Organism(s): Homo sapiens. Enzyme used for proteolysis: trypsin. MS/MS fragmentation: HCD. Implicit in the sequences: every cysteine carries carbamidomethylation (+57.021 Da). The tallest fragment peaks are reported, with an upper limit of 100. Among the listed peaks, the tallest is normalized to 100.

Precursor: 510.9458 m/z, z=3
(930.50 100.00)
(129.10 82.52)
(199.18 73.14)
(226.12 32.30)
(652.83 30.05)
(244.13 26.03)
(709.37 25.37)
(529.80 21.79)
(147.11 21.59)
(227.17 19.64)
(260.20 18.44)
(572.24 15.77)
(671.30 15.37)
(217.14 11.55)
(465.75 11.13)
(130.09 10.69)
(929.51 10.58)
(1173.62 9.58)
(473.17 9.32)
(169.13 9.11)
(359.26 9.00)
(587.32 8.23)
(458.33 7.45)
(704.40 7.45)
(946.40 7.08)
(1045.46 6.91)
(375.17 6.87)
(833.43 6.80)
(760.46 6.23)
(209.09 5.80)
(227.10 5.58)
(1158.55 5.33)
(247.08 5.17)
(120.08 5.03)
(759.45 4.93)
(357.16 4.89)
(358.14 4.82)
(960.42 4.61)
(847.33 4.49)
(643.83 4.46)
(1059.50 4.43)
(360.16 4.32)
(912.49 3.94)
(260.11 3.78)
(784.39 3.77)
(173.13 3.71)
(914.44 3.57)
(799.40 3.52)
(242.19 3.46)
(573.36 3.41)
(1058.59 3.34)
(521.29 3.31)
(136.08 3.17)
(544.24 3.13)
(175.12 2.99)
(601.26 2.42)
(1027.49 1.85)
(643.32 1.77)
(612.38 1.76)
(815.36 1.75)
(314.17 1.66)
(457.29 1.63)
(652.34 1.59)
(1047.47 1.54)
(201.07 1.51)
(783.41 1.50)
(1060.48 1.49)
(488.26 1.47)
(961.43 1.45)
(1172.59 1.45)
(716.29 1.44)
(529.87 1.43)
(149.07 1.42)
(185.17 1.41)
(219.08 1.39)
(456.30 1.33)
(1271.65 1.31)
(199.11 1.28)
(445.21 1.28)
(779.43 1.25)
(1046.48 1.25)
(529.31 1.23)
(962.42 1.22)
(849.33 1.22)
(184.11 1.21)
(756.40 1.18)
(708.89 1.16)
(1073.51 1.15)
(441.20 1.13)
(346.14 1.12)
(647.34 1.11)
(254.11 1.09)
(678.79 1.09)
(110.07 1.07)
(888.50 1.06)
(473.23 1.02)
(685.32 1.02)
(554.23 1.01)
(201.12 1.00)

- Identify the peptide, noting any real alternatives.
  * ILMDKPEMN[Deamidated]VVLK | confident

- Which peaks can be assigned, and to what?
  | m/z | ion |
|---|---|
| 129.10 | y1-H2O |
| 130.09 | y1-NH3 |
| 147.11 | y1 |
| 199.11 | int(PE-CO) |
| 199.18 | a2 |
| 209.09 | int(PE-H2O) |
| 219.08 | int(MD-CO) |
| 227.10 | int(PE) |
| 227.17 | b2 |
| 242.19 | y2-H2O |
| 244.13 | int(DK) |
| 247.08 | int(MD) |
| 260.20 | y2 |
| 314.17 | int(N[Deamidated]VV) |
| 346.14 | int(MN[Deamidated]V) |
| 358.14 | int(PEM) |
| 359.26 | y3 |
| 360.16 | int(LMD) |
| 375.17 | int(MDK) |
| 445.21 | int(MN[Deamidated]VV) |
| 458.33 | y4 |
| 465.75 | y8++ |
| 473.17 | int(PEMN[Deamidated]) |
| 488.26 | int(LMDK) |
| 521.29 | y9-NH3++ |
| 529.80 | y9++ |
| 572.24 | int(PEMN[Deamidated]V) |
| 573.36 | y5 |
| 587.32 | y10++ |
| 643.83 | y11-H2O++ |
| 652.83 | y11++ |
| 671.30 | int(PEMN[Deamidated]VV) |
| 704.40 | y6 |
| 709.37 | y12++ |
| 833.43 | y7 |
| 912.49 | y8-H2O |
| 930.50 | y8 |
| 1058.59 | y9 |
| 1073.51 | b9 |
| 1173.62 | y10 |
| 1271.65 | b11 |

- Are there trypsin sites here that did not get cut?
  Zero.

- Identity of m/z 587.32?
  The ion observed at m/z 587.32 is y10++. It represents the last 10 residues (DKPEMNVVLK), charge 2+.

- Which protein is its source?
  Puromycin-sensitive aminopeptidase (NPEPPS, P55786), residues 559 to 571.